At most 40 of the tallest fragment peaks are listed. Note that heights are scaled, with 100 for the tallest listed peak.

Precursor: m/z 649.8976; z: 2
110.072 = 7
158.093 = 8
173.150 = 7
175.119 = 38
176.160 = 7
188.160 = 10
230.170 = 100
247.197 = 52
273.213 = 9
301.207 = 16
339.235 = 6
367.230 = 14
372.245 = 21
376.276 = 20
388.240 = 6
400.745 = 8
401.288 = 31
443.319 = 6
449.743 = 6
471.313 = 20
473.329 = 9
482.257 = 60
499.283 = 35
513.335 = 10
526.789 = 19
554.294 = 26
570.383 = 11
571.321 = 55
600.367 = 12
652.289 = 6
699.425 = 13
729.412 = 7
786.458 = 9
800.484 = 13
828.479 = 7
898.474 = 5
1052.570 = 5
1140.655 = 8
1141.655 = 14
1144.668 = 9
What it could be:
  [+229.1629]-AAVVESHK[+229.1629] [99%]
Mods: a TMT 6/10/11-plex tag on the N-terminus and a TMT 6/10/11-plex tag on K8 | Chemical formula: C52[13C]8H101N13[15N]2O16 | Theoretical neutral mass: 1297.7760 Da | Mass error: +3.6 ppm | Share of listed intensity explained: 37% | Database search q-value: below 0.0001 | Protein match: Glutathione reductase, mitochondrial (Gsr, P47791) | Location: 68-75 | Protein's organism: Mus musculus | Neutral mass: 1297.781 Da | Order not shown by the fragments: none
Peaks accounted for:
110.072 = 7 = immonium H
158.093 = 8 = ?
173.150 = 7 = ?
175.119 = 38 = ?
176.160 = 7 = ?
188.160 = 10 = ?
230.170 = 100 = intact tag
247.197 = 52 = ?
273.213 = 9 = a1
301.207 = 16 = b1
339.235 = 6 = ?
367.230 = 14 = ?
372.245 = 21 = b2
376.276 = 20 = y1
388.240 = 6 = ?
400.745 = 8 = ?
401.288 = 31 = ?
443.319 = 6 = a3
449.743 = 6 = ?
471.313 = 20 = b3
473.329 = 9 = ?
482.257 = 60 = ?
499.283 = 35 = ?
513.335 = 10 = y2
526.789 = 19 = ?
554.294 = 26 = ?
570.383 = 11 = b4
571.321 = 55 = ?
600.367 = 12 = y3
652.289 = 6 = ?
699.425 = 13 = b5
729.412 = 7 = y4
786.458 = 9 = b6
800.484 = 13 = ?
828.479 = 7 = y5
898.474 = 5 = ?
1052.570 = 5 = ?
1140.655 = 8 = ?
1141.655 = 14 = ?
1144.668 = 9 = ?

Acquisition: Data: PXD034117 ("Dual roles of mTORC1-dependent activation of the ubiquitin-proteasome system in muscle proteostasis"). The sample material stems from Mus musculus. The sample: material: skeletal muscle. Protease used: trypsin. Acquisition was done on Q Exactive HF.